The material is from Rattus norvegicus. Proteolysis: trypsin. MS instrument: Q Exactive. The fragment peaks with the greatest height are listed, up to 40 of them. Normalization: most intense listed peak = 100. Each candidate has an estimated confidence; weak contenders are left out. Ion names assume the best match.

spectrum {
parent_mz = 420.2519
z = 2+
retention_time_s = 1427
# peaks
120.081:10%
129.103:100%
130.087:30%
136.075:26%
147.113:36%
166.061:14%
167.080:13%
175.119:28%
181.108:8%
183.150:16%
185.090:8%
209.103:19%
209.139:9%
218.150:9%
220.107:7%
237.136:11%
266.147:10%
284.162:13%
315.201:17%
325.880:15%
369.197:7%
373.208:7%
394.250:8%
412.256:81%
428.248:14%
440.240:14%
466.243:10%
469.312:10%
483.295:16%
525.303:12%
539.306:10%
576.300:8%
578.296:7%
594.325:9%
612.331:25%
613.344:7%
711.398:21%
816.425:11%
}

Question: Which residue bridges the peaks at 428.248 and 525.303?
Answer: Gap of 97.055 observed, consistent with residue mass 97.053 for proline (P).

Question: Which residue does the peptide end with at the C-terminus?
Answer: Lysine, K.

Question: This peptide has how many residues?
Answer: 8 amino acid residues.

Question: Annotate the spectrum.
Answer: {"147.11": "y1", "218.15": "y2", "315.20": "y3", "412.26": "y4", "483.30": "y5", "612.33": "y6", "711.40": "y7", "428.25": "b4", "525.30": "b5", "129.10": "y1-H2O", "130.09": "y1-NH3", "594.33": "y6-H2O", "266.15": "internal APP"}

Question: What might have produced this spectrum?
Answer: KVEAPPAK, probability 99%

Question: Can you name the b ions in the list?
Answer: b4 and b5.

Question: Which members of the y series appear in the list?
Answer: y1, y2, y3, y4, y5, y6 and y7.

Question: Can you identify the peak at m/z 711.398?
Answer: m/z 711.398 is due to y7, that is, the last 7 residues (VEAPPAK), charge 1+.

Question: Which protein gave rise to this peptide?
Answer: Titin (Ttn, A0A8I5ZUN3), residues 9534 to 9541 (not unique: other genes encoding it, 1).